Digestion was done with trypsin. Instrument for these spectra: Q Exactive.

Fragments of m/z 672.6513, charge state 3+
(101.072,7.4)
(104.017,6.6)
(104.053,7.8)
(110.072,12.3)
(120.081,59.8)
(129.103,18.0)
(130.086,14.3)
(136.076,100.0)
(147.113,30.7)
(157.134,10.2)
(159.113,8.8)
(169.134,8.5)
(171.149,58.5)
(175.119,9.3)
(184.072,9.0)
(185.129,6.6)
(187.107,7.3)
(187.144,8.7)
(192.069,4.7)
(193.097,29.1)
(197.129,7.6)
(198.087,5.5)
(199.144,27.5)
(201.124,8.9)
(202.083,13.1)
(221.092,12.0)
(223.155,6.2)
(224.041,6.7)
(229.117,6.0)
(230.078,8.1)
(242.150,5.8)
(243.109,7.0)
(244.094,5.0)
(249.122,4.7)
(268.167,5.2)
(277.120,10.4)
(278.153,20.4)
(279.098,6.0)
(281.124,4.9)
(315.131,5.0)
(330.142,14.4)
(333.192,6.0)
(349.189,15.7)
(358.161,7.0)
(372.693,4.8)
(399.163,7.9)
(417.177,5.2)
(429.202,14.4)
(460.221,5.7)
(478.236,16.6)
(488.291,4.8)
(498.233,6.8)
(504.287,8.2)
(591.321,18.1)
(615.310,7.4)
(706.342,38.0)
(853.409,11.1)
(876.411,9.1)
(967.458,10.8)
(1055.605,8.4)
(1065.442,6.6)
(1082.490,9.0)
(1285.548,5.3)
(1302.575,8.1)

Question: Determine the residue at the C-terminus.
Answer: Lysine, symbol K.

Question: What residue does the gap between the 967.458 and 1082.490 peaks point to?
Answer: Taking the difference yields 115.032, in agreement with aspartate (D), residue mass 115.027.

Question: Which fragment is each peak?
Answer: 147.113: y1; 278.153: y2; 349.189: y3; 478.236: y4; 591.321: y5; 706.342: y6; 853.409: y7; 967.458: y8; 1082.490: y9; 1302.575: y11; 199.144: b2; 615.310: b6; 129.103: y1-H2O; 130.086: y1-NH3; 460.221: y4-H2O; 1065.442: y9-NH3; 1285.548: y11-NH3; 268.167: b3-H2O; 171.149: a2; 159.113: internal VS-CO; 184.072: internal SN-H2O; 187.107: internal VS; 193.097: internal GY-CO; 201.124: internal DI-CO; 202.083: internal SN; 221.092: internal GY; 229.117: internal DI; 230.078: internal DN; 243.109: internal NQ; 279.098: internal YD; 330.142: internal SNQ; 358.161: internal DIE; 101.072: immonium Q; 104.053: immonium M; 120.081: immonium F; 136.076: immonium Y

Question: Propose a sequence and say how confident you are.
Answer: VVSNQSVGYDNFDIEAMK (99%)

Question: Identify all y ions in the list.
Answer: y1, y2, y3, y4, y5, y6, y7, y8, y9 and y11.